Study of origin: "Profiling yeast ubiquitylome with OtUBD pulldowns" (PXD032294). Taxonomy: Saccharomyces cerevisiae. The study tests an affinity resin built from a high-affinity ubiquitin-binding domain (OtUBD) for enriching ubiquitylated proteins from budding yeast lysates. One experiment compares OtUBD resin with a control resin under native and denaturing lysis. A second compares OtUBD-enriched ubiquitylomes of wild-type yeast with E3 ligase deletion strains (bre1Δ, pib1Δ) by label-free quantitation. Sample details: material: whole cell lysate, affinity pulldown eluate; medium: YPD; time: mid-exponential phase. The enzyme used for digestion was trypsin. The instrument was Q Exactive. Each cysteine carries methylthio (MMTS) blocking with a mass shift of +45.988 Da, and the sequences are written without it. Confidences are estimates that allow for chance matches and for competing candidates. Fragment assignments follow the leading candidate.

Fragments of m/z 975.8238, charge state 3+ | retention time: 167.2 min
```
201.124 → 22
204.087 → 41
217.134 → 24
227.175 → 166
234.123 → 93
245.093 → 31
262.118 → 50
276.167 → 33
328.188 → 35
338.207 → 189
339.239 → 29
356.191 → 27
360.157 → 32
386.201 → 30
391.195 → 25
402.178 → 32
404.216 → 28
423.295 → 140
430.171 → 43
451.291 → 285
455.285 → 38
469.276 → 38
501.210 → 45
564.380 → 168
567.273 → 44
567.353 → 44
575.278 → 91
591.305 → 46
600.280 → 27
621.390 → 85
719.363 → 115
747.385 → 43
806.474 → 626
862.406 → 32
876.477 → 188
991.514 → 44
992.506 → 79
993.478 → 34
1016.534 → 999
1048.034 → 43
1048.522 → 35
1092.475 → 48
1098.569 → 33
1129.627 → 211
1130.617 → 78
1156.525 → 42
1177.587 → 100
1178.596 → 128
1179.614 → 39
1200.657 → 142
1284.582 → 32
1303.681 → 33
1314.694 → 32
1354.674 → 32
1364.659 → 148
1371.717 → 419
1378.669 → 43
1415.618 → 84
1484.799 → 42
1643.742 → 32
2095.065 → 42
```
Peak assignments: y4 404.216 | y7 747.385 | y8 862.406 | y10 1156.525 | y11 1284.582 | y12 1415.618 | y14 1643.742 | y18 2095.065 | y18^2+ 1048.034 | b2 262.118 | b25^2+ 1354.674 | y2-NH3 201.124 | y4-H2O 386.201 | b2-NH3 245.093 | b5-NH3 430.171 | b6-NH3 501.210 | b7-NH3 600.280 | b17-H2O^2+ 876.477 | a2 234.123
Candidate sequences:
* NFGGAAVTIPLKLDIMQYMDELTDAAK	90%
Modifications: none | Calculated mass: 2924.4664 Da | Error: -5.7 ppm | Matched intensity: 16% | Bond coverage: 10 of 26 | Source protein: Pentafunctional AROM polypeptide (ARO1, P08566) | Residues: 1359-1385 | Precursor neutral mass: 2924.450 Da | Order not fixed by the main ion series: N1-F2, G3-I9, P10-L13, D14-I15, Y18-M19, E21-T23, D24-A25, A26-K27